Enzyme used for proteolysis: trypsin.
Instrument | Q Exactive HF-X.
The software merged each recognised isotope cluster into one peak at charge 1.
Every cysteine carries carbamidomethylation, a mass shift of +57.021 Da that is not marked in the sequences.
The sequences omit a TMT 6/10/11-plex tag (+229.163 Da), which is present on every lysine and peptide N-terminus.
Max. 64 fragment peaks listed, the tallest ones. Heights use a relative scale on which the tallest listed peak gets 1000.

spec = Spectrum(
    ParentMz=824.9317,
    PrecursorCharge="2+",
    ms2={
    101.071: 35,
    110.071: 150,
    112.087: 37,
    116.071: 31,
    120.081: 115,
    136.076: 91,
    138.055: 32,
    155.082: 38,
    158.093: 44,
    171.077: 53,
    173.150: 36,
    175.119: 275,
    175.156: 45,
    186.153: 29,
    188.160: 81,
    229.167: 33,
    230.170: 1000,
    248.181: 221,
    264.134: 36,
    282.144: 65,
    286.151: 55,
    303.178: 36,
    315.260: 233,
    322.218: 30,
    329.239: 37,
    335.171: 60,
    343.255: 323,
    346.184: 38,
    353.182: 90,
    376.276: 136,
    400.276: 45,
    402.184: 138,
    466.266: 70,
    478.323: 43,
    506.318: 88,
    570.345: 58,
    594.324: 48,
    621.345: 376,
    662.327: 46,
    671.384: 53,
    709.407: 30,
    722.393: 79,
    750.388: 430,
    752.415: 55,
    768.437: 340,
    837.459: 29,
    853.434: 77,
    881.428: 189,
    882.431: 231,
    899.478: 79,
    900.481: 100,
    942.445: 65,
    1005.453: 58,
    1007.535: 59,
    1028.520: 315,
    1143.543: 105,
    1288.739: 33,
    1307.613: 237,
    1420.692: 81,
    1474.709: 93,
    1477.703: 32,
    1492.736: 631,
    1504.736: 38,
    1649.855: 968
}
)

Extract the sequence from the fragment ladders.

Taking the precursor at m/z 824.9317 with its charge of 2+, we get a neutral mass of 1647.849 Da.

Starting from water plus a proton (19.018), the y series reads from the C-terminus:
y1 175.119: +156.101 = R
y2 303.178: +128.059 = Q
y 671.384: +368.206 = a gap of unknown composition
y 768.437: +97.053 = P
y 899.478: +131.041 = M
y 1028.520: +129.042 = E
y 1143.543: +115.023 = D
How far from the last y ion to MH+? 505.31 = a gap (could be L/I + Y, after taking off the terminal +229.16, in either order)

The b ions, taken from the N-terminus, build up from a proton (1.007):
b1 343.255: +342.248 = L/I with the terminal +229.16
b2 506.318: +163.063 = Y
b3 621.345: +115.027 = D
b4 750.388: +129.043 = E
b5 881.428: +131.040 = M

Putting the steps together: LYDEMP<gap 368.206>QR. This is not a full sequence. L is written for L/I.

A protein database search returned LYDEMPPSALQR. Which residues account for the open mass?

The gap of 368.206 is PSAL, calculated 368.206.
Peptide mass: 1647.849 Da (calculated).

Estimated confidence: very high
Peak labels: 101.07 -> imm. Q, 112.09 -> imm. R-NH3, 136.08 -> imm. Y, 158.09 -> y1-NH3, 175.12 -> y1, 230.17 -> intact tag, 264.13 -> int PPS-H2O, 282.14 -> int PPS, 286.15 -> y2-NH3, 303.18 -> y2, 315.26 -> a1, 343.26 -> b1, 353.18 -> int PPSA, 466.27 -> int PPSAL, 478.32 -> a2, 506.32 -> b2, 594.32 -> int PPSALQ, 621.35 -> b3, 671.38 -> y6, 722.39 -> a4, 750.39 -> b4, 768.44 -> y7, 853.43 -> a5, 881.43 -> b5, 899.48 -> y8, 1028.52 -> y9, 1143.54 -> y10